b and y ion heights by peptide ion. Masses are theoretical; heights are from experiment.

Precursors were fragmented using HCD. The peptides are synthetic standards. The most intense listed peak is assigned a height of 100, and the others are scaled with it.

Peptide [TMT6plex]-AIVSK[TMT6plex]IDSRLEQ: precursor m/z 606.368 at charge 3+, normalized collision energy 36
147.076 9 y1
276.119 1 y2
301.207 16 b1
414.291 16 b2
479.328 16 b5^2
513.360 9 b3
535.871 11 b6^2
545.304 1 y4
593.384 100 b7^2
609.356 2 y8^2
632.336 81 y5
636.900 8 b8^2
652.872 7 y9^2
702.406 11 y10^2
747.363 5 y6
758.948 16 y11^2
836.014 2 b11^2
860.447 5 y7
1304.737 3 y9
1403.806 2 y10

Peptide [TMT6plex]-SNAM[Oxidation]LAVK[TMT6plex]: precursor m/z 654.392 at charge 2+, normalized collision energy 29
317.202 34 b1
376.276 100 y1
431.245 24 b2
475.344 41 y2
502.282 26 b3
546.381 49 y3
649.318 28 b4
659.465 37 y4
762.402 26 b5
806.501 10 y5
833.439 24 b6
932.507 60 b7
991.581 11 y7

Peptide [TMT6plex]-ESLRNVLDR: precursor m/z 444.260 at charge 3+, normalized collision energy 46
175.119 100 y1
290.146 15 y2
358.219 24 b4^2
359.213 38 b1
403.230 20 y3
415.240 21 b5^2
443.267 2 y7^2
446.245 53 b2
464.774 3 b6^2
486.783 4 y8^2
502.298 10 y4
559.329 13 b3
578.830 2 b8^2
616.341 14 y5
928.541 1 b6

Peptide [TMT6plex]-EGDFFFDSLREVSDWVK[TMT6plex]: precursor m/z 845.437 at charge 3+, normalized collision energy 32
331.215 8 y3^2
359.213 18 b1
376.276 54 y1
416.234 3 b2
475.344 16 y2
531.261 61 b3
624.351 3 y8^2
661.423 80 y3
678.330 18 b4
680.893 3 y9^2
722.359 9 b10^2
724.409 100 y10^2
776.450 11 y4
781.922 3 y11^2
786.880 7 b11^2
825.398 24 b5
836.414 4 b12^2
855.457 4 y12^2
863.482 26 y5
879.930 3 b13^2
928.991 7 y13^2
937.444 96 b14^2
962.551 12 y6
972.466 11 b6
1002.525 40 y14^2
1030.484 9 b15^2
1060.039 2 y15^2
1080.018 12 b16^2
1087.493 61 b7
1091.593 10 y7
1174.525 9 b8
1287.609 4 b9
1447.811 2 y10
1873.881 2 b14

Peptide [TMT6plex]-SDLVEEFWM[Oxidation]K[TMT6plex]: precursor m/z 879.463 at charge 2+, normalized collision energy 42
317.202 12 b1
376.276 29 y1
432.229 100 b2
523.311 1 y2
545.313 47 b3
644.382 34 b4
773.424 32 b5
856.459 1 y4
902.467 37 b6
1049.535 14 b7
1235.615 2 b8

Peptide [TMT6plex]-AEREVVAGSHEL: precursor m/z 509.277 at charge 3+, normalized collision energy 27
261.145 8 y2
293.679 5 b3^2
358.200 5 b4^2
398.203 5 y3
492.787 3 b7^2
521.298 8 b8^2
564.814 64 b9^2
613.294 5 y6
633.344 100 b10^2
697.865 8 b11^2
1128.621 5 b9

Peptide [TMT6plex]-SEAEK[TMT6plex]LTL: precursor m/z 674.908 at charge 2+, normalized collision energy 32
233.150 3 y2
317.202 19 b1
446.245 35 b2
502.295 46 b5^2
517.282 14 b3
558.837 98 b6^2
609.361 100 b7^2
646.325 28 b4
703.492 19 y4
832.534 12 y5
903.571 25 y6
1032.614 13 y7

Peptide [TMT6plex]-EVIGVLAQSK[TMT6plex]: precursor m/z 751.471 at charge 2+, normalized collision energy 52
359.213 100 b1
376.276 6 y1
458.281 35 b2
463.308 7 y2
571.365 11 b3
572.369 3 y9^2
591.366 2 y3
628.387 26 b4
662.403 2 y4
727.455 5 b5

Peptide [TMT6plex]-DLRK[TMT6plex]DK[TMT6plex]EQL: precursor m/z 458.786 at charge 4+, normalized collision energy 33
132.102 1 y1
345.197 47 b1
362.894 10 b5^3
458.281 7 b2
458.954 25 y7^3
496.648 100 y8^3
524.994 2 b7^3
609.877 1 y6^2
746.461 2 y4

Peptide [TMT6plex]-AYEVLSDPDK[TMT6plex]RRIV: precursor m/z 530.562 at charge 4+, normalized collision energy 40
118.086 1 y1
231.170 2 y2
272.190 2 y4^2
300.882 73 y5^3
339.224 9 y6^3
371.575 100 y7^3
387.271 4 y3
450.819 19 y5^2
464.271 29 b2
508.332 4 y6^2
556.859 46 y7^2
593.313 79 b3
614.372 2 y8^2
657.888 9 y9^2
692.382 36 b4
714.430 9 y10^2
763.964 4 y11^2
805.466 7 b5
828.486 2 y12^2
1007.525 24 b7

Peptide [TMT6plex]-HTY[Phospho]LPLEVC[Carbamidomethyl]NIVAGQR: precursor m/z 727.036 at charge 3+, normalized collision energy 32
175.119 12 y1
303.178 3 y2
356.157 32 b3^2
360.199 20 y3
367.229 8 b1
412.699 77 b4^2
431.236 41 y4
459.235 6 y8^2
461.225 38 b5^2
468.277 7 b2
508.769 3 y9^2
517.767 24 b6^2
530.305 62 y5
573.290 3 y10^2
582.289 41 b7^2
631.823 7 b8^2
643.389 18 y6
678.359 4 y12^2
711.306 16 b3
757.432 34 y7
768.860 3 b10^2
824.391 100 b4
825.402 60 b11^2
917.462 51 y8
921.443 2 b5
1016.531 24 y9
1034.527 13 b6
1145.573 20 y10
1163.570 16 b7
1262.638 7 b8

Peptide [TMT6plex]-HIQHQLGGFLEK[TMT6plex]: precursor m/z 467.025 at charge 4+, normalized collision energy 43
291.835 2 b5^3
304.690 10 b3^2
367.229 40 b1
373.219 54 b4^2
376.276 100 y1
437.248 89 b5^2
480.313 33 b2
493.790 10 b6^2
505.318 84 y2
522.301 12 b7^2
550.812 11 b8^2
608.372 64 b3
618.402 8 y3
745.431 24 b4
873.489 1 b5

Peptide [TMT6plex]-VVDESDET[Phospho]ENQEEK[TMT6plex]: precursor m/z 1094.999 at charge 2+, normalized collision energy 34
329.239 67 b1
376.276 57 y1
428.307 34 b2
505.318 33 y2
543.334 100 b3
634.361 17 y3
672.377 29 b4
759.409 11 b5
762.419 15 y4
874.436 61 b6
876.462 24 y5
1003.478 19 b7
1005.505 29 y6
1315.562 3 y8
1646.663 3 y11